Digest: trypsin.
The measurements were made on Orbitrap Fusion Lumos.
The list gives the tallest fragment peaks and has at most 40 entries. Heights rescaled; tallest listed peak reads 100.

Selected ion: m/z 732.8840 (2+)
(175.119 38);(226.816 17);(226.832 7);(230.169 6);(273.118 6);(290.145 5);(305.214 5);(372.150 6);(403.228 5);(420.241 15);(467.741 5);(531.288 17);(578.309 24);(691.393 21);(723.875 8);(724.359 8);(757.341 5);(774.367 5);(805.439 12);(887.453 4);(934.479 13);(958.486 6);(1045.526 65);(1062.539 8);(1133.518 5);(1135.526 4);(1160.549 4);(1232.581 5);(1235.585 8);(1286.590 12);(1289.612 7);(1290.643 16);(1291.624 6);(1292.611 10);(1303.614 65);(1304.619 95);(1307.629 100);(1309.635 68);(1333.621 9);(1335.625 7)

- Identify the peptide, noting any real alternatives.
  [TMTpro]-DSAINEQIDR (confidence 0.99)

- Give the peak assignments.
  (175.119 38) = y1;(226.816 17) = none;(226.832 7) = none;(230.169 6) = none;(273.118 6) = y2-NH3;(290.145 5) = y2;(305.214 5) = tag ion;(372.150 6) = internal NEQ;(403.228 5) = y3;(420.241 15) = b1;(467.741 5) = none;(531.288 17) = y4;(578.309 24) = b3;(691.393 21) = b4;(723.875 8) = prec-H2O++;(724.359 8) = prec-NH3++;(757.341 5) = y6-NH3;(774.367 5) = y6;(805.439 12) = b5;(887.453 4) = y7;(934.479 13) = b6;(958.486 6) = y8;(1045.526 65) = y9;(1062.539 8) = b7;(1133.518 5) = none;(1135.526 4) = none;(1160.549 4) = none;(1232.581 5) = none;(1235.585 8) = none;(1286.590 12) = none;(1289.612 7) = none;(1290.643 16) = b9;(1291.624 6) = none;(1292.611 10) = none;(1303.614 65) = none;(1304.619 95) = none;(1307.629 100) = none;(1309.635 68) = none;(1333.621 9) = none;(1335.625 7) = none

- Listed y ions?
  y1, y2, y3, y4, y6, y7, y8 and y9.